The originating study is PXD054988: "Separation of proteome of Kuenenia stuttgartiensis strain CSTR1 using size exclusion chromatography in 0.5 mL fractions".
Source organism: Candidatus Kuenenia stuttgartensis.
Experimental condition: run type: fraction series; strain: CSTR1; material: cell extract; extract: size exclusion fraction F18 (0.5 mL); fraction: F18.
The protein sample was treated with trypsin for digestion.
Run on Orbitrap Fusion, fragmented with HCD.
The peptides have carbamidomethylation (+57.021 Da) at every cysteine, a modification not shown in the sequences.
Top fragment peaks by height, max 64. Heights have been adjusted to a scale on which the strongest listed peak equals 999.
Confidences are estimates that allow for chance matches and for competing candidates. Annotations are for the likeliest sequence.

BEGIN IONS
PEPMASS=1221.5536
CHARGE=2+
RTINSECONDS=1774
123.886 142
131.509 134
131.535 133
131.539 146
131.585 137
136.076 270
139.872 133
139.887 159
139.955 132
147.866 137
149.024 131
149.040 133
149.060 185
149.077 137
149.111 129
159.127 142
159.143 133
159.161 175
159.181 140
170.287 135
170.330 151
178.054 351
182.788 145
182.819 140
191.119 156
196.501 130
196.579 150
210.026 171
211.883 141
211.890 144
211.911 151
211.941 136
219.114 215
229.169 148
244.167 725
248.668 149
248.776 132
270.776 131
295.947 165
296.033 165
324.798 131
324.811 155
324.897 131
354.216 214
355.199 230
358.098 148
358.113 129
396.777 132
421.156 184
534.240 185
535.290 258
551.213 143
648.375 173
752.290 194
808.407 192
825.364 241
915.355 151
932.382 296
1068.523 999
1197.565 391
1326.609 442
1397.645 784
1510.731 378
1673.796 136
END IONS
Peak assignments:
ion	m/z
imm. Y	136.076
a2	191.119
b2	219.114
y2	244.167
y3-H2O	354.216
y3-NH3	355.199
int. PYC	421.156
int. PYCI	534.240
y4	535.290
y5	648.375
b7-NH3	752.290
y6	808.407
int. PYCIYQ	825.364
b8-NH3	915.355
b8	932.382
y8	1068.523
y9	1197.565
y10	1326.609
y11	1397.645
y12	1510.731
y13	1673.796
Likeliest peptide: AFYDTGNYLAEEPYCIYQPK 0.99
Calculated mass: 2441.0886 Da
Bond coverage: 11 of 19
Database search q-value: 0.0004